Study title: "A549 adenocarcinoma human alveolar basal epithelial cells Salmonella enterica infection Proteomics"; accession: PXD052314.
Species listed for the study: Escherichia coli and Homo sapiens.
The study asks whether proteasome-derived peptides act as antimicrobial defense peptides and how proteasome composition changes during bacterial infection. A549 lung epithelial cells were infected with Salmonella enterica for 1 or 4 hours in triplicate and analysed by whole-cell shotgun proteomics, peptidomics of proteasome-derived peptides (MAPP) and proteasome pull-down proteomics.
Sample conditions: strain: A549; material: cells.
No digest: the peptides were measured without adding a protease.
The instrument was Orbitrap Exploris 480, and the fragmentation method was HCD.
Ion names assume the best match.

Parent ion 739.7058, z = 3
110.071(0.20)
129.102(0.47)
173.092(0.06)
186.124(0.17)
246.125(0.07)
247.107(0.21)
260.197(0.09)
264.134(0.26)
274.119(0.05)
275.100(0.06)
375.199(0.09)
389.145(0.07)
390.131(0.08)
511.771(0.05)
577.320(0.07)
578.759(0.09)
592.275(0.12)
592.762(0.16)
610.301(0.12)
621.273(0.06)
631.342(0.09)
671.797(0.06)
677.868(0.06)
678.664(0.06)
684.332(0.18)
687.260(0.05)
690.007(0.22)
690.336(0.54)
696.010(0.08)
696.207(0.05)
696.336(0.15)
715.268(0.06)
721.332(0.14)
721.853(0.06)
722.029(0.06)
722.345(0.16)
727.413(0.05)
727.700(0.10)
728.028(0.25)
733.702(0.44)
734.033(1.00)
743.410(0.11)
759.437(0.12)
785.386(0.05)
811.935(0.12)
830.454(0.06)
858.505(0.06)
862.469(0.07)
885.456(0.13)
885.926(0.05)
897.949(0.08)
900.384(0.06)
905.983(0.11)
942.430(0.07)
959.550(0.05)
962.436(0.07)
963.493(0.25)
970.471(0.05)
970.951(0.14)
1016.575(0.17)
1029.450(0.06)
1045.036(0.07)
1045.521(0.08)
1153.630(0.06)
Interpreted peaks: {"110.071": "immonium H", "186.124": "int. GK", "260.197": "y2", "264.134": "a2", "274.119": "b2-H2O", "275.100": "b2-NH3", "389.145": "b3-H2O", "390.131": "b3-NH3", "577.320": "y11²⁺", "592.275": "b10-H2O²⁺", "592.762": "b10-NH3²⁺", "621.273": "b11-NH3²⁺", "631.342": "y6", "671.797": "b12-NH3²⁺", "715.268": "b6-NH3", "721.332": "b13-NH3²⁺", "733.702": "parent-H2O³⁺", "734.033": "parent-NH3³⁺", "743.410": "y14²⁺", "759.437": "y7", "785.386": "b14-NH3²⁺", "811.935": "y15²⁺", "858.505": "y8", "862.469": "y16²⁺", "900.384": "b8-NH3", "905.983": "y17²⁺", "942.430": "b17-NH3²⁺", "959.550": "y9", "963.493": "y18²⁺", "970.951": "b18-NH3²⁺", "1016.575": "y10", "1045.036": "y19²⁺", "1153.630": "y11"}
Interpretation: QYDSTHGKFHGTVKAENGKL
Estimated probability: 99%
Close rivals: none
Mods: none
Formula: C97H149N29O31
Theoretical neutral mass: 2216.0974 Da
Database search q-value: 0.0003
Residues whose order the peaks leave open: G7-F9, A15-G18, K19-L20